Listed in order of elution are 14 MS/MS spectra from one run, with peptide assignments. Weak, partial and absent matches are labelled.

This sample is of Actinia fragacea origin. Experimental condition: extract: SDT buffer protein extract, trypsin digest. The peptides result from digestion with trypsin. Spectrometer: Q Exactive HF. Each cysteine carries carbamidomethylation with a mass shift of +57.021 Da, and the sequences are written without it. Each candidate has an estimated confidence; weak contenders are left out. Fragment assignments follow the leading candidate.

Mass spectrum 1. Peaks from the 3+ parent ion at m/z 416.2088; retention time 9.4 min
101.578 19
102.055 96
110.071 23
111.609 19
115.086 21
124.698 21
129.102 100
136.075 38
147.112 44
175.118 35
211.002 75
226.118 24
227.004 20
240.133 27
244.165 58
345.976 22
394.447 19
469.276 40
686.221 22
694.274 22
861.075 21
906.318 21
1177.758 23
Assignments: none
Likeliest peptide: unknown
Measured neutral mass: 1245.605 Da

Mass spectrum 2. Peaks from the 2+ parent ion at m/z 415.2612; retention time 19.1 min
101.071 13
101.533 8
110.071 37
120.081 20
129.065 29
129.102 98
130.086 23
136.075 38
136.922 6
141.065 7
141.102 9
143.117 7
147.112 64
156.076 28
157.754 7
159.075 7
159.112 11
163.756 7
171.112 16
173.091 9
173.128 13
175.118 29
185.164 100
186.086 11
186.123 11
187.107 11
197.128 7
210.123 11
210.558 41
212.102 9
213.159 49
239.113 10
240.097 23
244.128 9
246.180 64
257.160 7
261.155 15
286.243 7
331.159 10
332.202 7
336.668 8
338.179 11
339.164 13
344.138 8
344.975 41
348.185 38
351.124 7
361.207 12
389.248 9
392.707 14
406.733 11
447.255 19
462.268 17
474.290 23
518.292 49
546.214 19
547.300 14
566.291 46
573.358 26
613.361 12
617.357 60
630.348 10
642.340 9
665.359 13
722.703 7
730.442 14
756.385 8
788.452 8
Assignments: a2 (185.16), y1-H2O (129.10), y1 (147.11), y6 (617.36), b2 (213.16), y5 (518.29), y3 (348.19), y1-NH3 (130.09), y4 (447.26), y2 (261.16), y7 (730.44), y3-NH3 (331.16), y2-NH3 (244.13)
Likeliest peptide: VLVAVSNK
Posterior probability: 0.99
Mods: none
Elemental formula: C37H68N10O11
Bond coverage: 7 of 7
Measured neutral mass: 828.508 Da

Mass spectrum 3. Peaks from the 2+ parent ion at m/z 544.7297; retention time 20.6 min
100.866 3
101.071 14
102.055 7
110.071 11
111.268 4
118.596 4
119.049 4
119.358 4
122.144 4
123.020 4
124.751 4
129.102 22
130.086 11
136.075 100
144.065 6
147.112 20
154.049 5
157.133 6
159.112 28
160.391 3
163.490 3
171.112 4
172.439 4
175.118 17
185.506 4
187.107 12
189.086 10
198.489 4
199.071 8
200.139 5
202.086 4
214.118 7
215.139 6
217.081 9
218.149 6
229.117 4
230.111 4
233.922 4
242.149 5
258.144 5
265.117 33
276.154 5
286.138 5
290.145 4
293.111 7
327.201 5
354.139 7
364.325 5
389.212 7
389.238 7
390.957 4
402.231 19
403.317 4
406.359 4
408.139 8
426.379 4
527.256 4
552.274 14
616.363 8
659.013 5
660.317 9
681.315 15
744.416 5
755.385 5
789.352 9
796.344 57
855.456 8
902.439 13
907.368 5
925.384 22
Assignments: imm. Y (136.08), y6 (796.34), a2 (265.12), y7 (925.38), y1 (175.12), y5 (681.32), y4 (552.27), b3 (408.14), b2 (293.11), imm. E (102.06), y3 (389.21), y7-H2O (907.37), y2 (290.15)
Likeliest peptide: YEDEYVDR
Posterior probability: 0.98
Mods: none
Elemental formula: C47H65N11O19
Bond coverage: 7 of 7
Measured neutral mass: 1087.445 Da

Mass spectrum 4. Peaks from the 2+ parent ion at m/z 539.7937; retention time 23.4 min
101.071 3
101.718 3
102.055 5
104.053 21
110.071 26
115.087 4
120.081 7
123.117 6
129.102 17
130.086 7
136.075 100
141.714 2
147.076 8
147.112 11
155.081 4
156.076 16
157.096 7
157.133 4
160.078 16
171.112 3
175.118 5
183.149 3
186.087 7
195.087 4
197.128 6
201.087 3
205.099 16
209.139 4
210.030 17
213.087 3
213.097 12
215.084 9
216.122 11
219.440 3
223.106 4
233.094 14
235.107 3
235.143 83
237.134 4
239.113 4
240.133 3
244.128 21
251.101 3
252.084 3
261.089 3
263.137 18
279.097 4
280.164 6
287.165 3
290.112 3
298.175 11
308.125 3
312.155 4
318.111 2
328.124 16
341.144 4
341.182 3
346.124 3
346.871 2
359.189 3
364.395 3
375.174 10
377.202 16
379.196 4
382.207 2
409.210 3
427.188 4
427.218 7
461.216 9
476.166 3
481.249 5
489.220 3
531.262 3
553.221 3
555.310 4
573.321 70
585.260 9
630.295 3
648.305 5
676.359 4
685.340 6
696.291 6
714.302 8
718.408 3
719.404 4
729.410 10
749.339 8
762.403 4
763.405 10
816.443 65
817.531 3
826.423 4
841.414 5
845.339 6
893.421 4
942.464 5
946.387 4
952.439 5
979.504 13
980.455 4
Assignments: imm. Y (136.08), a2 (235.14), y5 (573.32), y8 (816.44), internal SGV (244.13), b2 (263.14), y1-H2O (129.10), y3 (377.20), y9 (979.50), y1 (147.11), internal PVT (298.18), y7 (729.41), internal GV (157.10), y1-NH3 (130.09), internal PVTE (427.22), internal VP (197.13), internal PVT-H2O (280.16), imm. E (102.06), y9-H2O^2 (481.25), y5-H2O (555.31), internal YS-CO (223.11), internal YSG-H2O (290.11), y5^2 (287.17), internal YS (251.10), internal YSG (308.13), internal SGVP (341.18), y3-H2O (359.19)
Likeliest peptide: VYSGVPVTEK
Posterior probability: 0.85
Mods: none
Elemental formula: C49H79N11O16
Bond coverage: 6 of 9
Measured neutral mass: 1077.573 Da

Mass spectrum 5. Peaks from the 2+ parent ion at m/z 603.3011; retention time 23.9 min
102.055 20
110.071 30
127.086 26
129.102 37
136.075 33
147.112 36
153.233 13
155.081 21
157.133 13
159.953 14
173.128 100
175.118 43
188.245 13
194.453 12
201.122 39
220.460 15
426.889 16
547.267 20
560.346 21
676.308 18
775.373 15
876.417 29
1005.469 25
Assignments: a2 (173.13), b2 (201.12), y1-H2O (129.10), y1 (147.11), y8 (876.42), y9 (1005.47), imm. E (102.06), y5 (547.27), y6 (676.31), y7 (775.37)
Likeliest peptide: SIETVEGEDVK
Posterior probability: 0.95
Mods: none
Elemental formula: C50H84N12O22
Bond coverage: 6 of 10
Measured neutral mass: 1204.588 Da

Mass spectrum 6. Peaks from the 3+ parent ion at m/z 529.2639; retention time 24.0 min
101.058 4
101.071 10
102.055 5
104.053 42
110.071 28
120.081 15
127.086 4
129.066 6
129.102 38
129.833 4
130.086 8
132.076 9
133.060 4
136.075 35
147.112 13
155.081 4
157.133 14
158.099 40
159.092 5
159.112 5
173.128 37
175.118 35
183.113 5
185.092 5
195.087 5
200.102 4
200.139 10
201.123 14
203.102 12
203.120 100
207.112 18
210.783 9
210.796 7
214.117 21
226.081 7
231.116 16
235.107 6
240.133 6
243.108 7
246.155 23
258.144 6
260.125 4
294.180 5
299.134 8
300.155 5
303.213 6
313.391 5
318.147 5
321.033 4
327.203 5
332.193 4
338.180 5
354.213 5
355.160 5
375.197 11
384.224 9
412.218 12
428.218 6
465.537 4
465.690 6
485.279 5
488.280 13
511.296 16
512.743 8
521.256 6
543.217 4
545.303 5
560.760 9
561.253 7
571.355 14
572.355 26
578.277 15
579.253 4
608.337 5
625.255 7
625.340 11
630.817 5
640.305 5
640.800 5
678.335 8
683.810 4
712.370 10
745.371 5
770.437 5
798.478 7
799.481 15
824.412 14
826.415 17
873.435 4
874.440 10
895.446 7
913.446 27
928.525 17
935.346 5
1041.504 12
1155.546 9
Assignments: none
Likeliest peptide: not identified
Measured neutral mass: 1584.770 Da

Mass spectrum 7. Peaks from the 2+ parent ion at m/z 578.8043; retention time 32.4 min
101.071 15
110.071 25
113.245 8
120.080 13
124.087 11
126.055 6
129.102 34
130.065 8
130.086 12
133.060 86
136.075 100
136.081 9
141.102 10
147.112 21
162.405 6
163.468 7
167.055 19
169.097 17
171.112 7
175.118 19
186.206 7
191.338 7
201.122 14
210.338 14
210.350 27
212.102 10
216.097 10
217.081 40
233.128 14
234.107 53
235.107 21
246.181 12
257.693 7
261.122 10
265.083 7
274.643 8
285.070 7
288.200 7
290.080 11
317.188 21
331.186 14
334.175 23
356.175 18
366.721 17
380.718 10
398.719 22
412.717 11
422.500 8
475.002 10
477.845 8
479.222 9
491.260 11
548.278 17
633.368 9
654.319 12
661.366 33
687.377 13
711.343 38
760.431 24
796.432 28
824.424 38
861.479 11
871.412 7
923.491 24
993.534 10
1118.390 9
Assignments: none
Likeliest peptide: no confident match
Measured neutral mass: 1155.594 Da

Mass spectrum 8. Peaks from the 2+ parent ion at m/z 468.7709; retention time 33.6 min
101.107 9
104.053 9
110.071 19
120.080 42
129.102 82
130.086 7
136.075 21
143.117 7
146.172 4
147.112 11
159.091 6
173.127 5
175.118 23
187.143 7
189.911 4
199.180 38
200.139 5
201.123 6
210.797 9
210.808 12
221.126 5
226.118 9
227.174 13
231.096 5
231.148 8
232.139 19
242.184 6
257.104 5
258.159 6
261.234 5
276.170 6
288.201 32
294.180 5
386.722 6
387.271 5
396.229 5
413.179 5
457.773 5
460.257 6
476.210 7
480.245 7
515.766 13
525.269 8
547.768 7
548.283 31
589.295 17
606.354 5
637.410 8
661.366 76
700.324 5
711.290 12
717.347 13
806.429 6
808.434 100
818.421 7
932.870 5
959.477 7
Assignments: y6 (808.43), y5 (661.37), imm. F (120.08), y2 (288.20), y4 (548.28), y1 (175.12), a1 (101.11), imm. M (104.05), b2 (276.17), precursor-NH3^2 (460.26), b2-H2O (258.16)
Likeliest peptide: KFLMELR
Posterior probability: 0.85
Mods: none
Elemental formula: C43H73N11O10S
Bond coverage: 5 of 6
Measured neutral mass: 935.527 Da

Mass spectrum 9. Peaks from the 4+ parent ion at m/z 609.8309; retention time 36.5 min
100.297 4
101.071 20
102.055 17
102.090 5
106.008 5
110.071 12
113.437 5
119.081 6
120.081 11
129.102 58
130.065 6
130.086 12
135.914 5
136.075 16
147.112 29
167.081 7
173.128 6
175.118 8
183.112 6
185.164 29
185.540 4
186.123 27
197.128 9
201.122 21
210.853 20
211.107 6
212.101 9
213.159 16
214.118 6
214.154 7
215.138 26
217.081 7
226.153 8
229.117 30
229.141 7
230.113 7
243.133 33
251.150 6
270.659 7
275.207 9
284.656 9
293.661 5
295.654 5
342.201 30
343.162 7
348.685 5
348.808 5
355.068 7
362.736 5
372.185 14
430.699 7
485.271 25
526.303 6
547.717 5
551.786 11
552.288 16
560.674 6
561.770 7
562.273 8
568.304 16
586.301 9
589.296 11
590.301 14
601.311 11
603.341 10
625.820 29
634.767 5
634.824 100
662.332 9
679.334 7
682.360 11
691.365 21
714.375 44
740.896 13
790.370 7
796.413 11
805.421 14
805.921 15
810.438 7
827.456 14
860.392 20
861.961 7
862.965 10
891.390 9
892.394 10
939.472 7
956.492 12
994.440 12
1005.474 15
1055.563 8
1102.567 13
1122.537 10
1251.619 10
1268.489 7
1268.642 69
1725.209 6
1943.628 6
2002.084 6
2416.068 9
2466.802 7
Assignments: none
Likeliest peptide: unknown
Measured neutral mass: 2435.294 Da

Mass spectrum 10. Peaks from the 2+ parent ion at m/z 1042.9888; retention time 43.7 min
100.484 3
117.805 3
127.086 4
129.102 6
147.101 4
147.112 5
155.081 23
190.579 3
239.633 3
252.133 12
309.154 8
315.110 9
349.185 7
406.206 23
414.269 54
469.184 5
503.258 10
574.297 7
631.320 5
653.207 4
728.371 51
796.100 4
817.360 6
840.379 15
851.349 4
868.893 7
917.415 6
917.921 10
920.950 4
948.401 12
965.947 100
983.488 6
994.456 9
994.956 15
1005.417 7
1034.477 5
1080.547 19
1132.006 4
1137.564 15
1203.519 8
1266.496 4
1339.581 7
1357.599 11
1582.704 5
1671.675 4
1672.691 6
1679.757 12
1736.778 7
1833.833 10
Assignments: none
Likeliest peptide: unassigned
Measured neutral mass: 2083.963 Da

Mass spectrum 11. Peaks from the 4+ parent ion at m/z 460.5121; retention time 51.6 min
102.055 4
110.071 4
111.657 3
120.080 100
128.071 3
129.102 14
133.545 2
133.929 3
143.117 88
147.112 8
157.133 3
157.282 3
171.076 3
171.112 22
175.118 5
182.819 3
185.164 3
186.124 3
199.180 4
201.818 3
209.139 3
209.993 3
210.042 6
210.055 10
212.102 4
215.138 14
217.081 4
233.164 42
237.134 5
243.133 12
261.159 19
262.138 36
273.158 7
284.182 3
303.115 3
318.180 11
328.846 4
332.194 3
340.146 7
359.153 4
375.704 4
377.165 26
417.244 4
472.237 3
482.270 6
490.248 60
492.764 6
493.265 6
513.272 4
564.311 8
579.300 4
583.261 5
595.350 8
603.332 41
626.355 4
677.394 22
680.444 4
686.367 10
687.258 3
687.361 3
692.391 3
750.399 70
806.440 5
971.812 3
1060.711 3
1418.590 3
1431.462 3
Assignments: none
Likeliest peptide: unknown
Measured neutral mass: 1838.019 Da

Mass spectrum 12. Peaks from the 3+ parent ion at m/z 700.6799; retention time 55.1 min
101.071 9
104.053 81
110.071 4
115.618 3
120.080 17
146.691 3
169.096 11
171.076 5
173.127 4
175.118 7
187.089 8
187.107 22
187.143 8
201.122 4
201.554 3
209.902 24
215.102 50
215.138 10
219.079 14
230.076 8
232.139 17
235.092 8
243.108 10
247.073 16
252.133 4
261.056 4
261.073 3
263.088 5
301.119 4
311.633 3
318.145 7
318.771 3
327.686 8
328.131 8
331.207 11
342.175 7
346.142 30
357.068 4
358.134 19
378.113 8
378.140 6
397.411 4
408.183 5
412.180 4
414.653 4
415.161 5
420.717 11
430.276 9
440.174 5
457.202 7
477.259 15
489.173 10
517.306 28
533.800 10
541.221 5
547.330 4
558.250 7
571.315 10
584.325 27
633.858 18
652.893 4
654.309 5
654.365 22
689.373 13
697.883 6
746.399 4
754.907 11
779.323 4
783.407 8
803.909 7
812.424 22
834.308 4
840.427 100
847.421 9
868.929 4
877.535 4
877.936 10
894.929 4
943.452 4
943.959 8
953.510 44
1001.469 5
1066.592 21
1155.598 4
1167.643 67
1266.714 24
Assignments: none
Likeliest peptide: unidentified
Measured neutral mass: 2099.018 Da

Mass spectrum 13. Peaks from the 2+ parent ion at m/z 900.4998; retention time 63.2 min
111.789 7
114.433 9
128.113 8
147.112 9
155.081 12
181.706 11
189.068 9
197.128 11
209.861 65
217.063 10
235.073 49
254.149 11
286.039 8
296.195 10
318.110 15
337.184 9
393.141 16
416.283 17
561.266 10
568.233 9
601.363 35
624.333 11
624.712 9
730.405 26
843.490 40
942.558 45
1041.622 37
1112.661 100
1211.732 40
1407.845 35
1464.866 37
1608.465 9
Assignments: none
Likeliest peptide: unidentified
Measured neutral mass: 1798.985 Da

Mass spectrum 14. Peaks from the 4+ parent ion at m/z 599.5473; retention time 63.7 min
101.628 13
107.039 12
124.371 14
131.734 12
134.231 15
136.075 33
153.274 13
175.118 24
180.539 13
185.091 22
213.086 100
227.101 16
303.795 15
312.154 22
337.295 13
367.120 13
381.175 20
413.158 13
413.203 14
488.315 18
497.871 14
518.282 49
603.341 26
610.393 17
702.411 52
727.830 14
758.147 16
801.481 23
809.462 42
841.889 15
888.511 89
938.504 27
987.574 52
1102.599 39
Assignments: none
Likeliest peptide: no peptide assigned
Measured neutral mass: 2394.160 Da